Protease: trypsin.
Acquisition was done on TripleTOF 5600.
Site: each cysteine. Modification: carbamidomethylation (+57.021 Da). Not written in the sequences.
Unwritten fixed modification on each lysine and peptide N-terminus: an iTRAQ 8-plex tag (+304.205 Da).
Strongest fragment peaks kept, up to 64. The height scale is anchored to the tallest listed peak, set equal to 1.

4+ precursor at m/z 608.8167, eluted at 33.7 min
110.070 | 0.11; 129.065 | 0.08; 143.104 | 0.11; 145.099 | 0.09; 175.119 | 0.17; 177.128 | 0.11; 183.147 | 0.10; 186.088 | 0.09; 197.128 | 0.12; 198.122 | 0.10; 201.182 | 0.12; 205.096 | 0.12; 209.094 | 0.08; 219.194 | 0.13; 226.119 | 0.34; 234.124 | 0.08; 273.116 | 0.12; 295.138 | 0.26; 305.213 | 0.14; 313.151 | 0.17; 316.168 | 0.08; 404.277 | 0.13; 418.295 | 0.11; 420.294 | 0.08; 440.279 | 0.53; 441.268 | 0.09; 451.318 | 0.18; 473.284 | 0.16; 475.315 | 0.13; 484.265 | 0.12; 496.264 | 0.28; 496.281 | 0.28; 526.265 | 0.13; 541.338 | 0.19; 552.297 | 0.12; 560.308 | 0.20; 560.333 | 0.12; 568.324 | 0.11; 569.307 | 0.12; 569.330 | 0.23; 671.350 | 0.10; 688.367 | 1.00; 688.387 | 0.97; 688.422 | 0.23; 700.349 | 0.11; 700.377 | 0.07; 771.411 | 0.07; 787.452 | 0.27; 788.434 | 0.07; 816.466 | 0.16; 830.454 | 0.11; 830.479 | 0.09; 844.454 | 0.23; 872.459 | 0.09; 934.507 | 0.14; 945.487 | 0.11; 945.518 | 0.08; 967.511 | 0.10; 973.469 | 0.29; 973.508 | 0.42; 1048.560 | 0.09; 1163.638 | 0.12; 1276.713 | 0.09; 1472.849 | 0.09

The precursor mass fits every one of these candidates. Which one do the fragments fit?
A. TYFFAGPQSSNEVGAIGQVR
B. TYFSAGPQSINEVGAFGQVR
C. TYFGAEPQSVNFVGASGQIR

Answer: C (TYFGAEPQSVNFVGASGQIR).

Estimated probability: 99%
Peak labels: 175.119 is y1+, 473.284 is y4+, 560.308 is y5+, 688.367 is y7+, 787.452 is y8+, 934.507 is y9+, 1048.560 is y10+, 569.330 is b2+, 844.454 is b5+, 973.508 is b6+, 671.350 is y7-NH3+, 541.338 is a2+, 688.387 is a3+, 313.151 is int PQS, 526.265 is int PQSVN, 305.213 is cleaved tag